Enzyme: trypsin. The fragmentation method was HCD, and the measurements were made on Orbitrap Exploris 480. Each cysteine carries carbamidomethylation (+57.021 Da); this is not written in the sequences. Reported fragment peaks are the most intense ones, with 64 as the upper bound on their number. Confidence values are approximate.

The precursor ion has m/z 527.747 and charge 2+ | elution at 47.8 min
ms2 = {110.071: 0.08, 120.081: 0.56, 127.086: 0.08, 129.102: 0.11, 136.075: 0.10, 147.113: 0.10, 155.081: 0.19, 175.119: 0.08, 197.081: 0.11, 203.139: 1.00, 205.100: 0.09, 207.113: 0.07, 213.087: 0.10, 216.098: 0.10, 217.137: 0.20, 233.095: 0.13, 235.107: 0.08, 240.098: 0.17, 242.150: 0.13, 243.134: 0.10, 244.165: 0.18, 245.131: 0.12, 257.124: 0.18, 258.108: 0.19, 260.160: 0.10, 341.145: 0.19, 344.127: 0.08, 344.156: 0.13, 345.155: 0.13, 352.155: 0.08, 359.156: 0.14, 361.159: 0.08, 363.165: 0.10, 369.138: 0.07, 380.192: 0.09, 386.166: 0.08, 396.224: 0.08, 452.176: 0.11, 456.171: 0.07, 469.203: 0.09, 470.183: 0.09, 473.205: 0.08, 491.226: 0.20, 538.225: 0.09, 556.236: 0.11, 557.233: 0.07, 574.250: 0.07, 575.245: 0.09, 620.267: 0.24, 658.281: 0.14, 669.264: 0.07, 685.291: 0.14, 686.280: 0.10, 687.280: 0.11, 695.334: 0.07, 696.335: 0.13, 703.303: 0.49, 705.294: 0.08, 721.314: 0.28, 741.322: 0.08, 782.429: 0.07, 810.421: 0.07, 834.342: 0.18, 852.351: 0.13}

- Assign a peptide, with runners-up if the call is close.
  * FSQQETMLA | 0.99

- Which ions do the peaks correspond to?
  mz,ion
203.139,y_2
120.081,imm(F)
703.303,b_6-H2O
721.314,b_6
620.267,b_5
491.226,b_4
341.145,internal QET-H2O
834.342,b_7-H2O
359.156,internal QET
345.155,b_3-H2O
344.156,internal SQQ
852.351,b_7
363.165,b_3
235.107,b_2
386.166,internal QQE
207.113,a_2

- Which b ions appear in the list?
  b2, b3, b4, b5, b6 and b7.

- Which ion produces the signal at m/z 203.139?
  m/z 203.139 is due to y_2, that is, the last 2 residues (LA), charge 1+.

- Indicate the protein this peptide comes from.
  11S globulin (BnaC08g43570D, A0A078FAN5, Brassica napus), residues 433 to 441; the same sequence is also encoded elsewhere (other genes: 1).